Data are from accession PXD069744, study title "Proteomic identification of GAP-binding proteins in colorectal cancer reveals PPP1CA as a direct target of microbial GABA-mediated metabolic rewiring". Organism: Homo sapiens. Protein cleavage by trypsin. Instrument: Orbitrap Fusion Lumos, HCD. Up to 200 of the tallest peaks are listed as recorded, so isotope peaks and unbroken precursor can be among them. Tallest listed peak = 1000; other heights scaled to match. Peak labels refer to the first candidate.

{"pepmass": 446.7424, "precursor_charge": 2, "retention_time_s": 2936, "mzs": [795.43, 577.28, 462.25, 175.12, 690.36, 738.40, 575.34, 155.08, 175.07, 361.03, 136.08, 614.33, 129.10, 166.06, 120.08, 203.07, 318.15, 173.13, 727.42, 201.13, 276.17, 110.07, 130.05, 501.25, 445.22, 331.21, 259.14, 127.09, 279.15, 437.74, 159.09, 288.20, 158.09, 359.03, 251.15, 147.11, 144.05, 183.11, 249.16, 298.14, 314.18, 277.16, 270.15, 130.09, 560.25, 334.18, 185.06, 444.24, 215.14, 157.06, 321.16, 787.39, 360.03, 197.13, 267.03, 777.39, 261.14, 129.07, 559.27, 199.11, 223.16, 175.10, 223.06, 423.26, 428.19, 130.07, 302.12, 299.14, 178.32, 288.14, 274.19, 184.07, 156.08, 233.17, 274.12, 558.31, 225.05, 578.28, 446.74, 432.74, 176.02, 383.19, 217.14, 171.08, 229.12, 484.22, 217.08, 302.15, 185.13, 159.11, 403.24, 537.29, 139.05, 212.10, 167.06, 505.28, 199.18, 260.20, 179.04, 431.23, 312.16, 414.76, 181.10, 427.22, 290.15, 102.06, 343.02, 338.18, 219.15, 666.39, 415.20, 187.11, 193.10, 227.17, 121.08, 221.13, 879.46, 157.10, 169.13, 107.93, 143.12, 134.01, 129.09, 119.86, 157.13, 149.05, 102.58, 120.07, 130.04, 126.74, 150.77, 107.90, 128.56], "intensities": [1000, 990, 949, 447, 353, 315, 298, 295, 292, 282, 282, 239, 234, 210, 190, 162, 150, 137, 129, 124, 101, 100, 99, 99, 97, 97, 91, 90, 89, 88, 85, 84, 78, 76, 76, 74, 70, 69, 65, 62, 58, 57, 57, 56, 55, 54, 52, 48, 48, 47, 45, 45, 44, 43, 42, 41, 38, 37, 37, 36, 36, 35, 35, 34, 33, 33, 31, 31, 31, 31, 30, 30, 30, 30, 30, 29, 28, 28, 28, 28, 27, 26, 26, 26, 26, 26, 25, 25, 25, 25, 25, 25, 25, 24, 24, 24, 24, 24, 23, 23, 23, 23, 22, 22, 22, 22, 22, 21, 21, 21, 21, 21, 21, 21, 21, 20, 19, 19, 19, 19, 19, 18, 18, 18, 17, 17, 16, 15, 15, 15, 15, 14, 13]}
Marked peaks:
175.12: y1
274.19: y2
331.21: y3
462.25: y4
575.34: y5
738.40: y6
795.43: y7
155.08: b2
318.15: b3
431.23: b4
158.09: y1-NH3
314.18: y3-NH3
558.31: y5-NH3
127.09: a2
290.15: a3
403.24: a4
437.74: p-H2O++
446.74: p++
288.14: MGV internal
334.18: GYL internal
136.08: Imm-Y
Top hit: PGYLMGVR (confidence 99%)
Mods: none
From protein: Ornithine aminotransferase, mitochondrial (OAT, P04181)
Protein positions: 243-250
Measured neutral mass: 891.470 Da